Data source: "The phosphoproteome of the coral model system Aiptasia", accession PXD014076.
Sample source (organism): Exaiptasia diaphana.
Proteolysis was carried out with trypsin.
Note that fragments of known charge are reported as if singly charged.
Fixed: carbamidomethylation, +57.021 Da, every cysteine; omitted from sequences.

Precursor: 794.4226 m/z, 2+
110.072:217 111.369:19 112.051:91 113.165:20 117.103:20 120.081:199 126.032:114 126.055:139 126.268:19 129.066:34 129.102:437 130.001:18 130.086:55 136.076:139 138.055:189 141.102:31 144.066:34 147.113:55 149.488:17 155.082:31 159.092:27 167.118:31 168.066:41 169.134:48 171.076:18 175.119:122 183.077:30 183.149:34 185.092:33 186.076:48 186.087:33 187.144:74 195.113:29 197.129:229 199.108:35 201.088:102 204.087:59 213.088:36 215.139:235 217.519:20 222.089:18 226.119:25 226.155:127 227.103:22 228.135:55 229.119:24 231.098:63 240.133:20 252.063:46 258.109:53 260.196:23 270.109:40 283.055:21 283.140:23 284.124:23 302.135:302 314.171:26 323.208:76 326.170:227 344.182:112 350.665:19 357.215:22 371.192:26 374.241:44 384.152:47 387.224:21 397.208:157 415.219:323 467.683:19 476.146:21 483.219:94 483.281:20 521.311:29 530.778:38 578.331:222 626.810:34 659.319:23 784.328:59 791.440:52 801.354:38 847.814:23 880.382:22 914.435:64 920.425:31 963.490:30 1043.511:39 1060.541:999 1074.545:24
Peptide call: LTEAIPGDNVGFNIK
Posterior probability: 0.99
Other contenders: none found
PTMs: none | Elemental formula: C71H114N18O23 | Matched intensity: 64% | Cleavages seen: 11 of 14 | Termini: one end was not made by the enzyme | Order not shown by the fragments: L1-T2, G7-D8, N9-V10
Matched peaks: 120.081: immonium F; 129.102: y1-H2O+; 130.086: y1-NH3+; 147.113: y1+; 155.082: int. PG; 183.077: int. EA-H2O; 187.144: a2+; 197.129: b2-H2O+; 201.088: int. EA; 213.088: int. TE-H2O; 215.139: b2+; 228.135: int. NI; 231.098: int. TE; 260.196: y2+; 270.109: int. PGD; 284.124: int. TEA-H2O; 302.135: int. TEA; 314.171: int. EAI; 326.170: b3-H2O+; 344.182: b3+; 357.215: y3-NH3+; 374.241: y3+; 384.152: int. PGDN; 387.224: a4+; 397.208: b4-H2O+; 415.219: b4+; 483.219: int. PGDNV; 521.311: y4+; 530.778: y10++; 578.331: y5+; 791.440: y7+; 963.490: y9+; 1043.511: y10-NH3+; 1060.541: y10+